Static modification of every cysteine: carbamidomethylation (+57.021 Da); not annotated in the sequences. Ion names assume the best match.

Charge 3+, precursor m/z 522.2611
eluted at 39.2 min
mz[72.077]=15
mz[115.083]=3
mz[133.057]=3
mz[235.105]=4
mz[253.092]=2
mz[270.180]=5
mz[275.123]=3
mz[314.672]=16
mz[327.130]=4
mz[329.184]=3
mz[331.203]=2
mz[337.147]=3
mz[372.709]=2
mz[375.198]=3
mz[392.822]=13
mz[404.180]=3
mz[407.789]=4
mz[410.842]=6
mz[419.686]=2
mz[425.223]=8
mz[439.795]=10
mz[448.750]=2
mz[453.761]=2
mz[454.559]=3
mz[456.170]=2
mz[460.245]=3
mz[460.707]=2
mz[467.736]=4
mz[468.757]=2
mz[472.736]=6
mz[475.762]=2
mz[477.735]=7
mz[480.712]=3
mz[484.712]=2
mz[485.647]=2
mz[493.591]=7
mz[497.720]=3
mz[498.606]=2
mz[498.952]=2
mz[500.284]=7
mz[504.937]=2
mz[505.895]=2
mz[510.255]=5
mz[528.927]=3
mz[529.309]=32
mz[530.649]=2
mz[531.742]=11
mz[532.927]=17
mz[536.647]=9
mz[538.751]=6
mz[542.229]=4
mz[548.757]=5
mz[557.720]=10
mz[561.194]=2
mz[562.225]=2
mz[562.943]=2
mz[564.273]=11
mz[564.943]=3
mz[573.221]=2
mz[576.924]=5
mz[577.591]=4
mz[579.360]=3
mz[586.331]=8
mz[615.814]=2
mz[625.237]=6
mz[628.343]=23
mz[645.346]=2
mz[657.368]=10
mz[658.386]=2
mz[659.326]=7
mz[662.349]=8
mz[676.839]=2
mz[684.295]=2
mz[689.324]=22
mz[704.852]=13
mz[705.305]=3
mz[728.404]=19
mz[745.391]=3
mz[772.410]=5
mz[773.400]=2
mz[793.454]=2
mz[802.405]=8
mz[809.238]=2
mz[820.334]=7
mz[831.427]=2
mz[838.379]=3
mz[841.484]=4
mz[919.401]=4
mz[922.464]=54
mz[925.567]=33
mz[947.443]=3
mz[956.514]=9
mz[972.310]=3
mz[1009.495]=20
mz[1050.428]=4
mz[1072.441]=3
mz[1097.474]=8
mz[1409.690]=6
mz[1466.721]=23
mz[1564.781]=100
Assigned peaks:
  329.184 y7(2+)
  529.309 y5
  586.331 y6
  657.368 y7
  704.852 y16(2+)
  728.404 y8
  841.484 y9
  956.514 y10
  1564.781 p
Peptide matches:
- VGGSGGGHDIAAGGSIPR (probable, 90%)
Mods: none
Monoisotopic mass: 1563.7754 Da
Intensity explained: 26%
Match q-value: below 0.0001
Neutral mass: 1563.761 Da
Order not shown by the fragments: V1-G2, G3-H8, G14-R18

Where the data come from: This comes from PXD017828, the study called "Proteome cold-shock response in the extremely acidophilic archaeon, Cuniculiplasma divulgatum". The sample was taken from Cuniculiplasma divulgatum. Experimental condition: strain: S5 (JCM 30642T); material: cells; medium: modified DSMZ medium 88. Protease used: trypsin.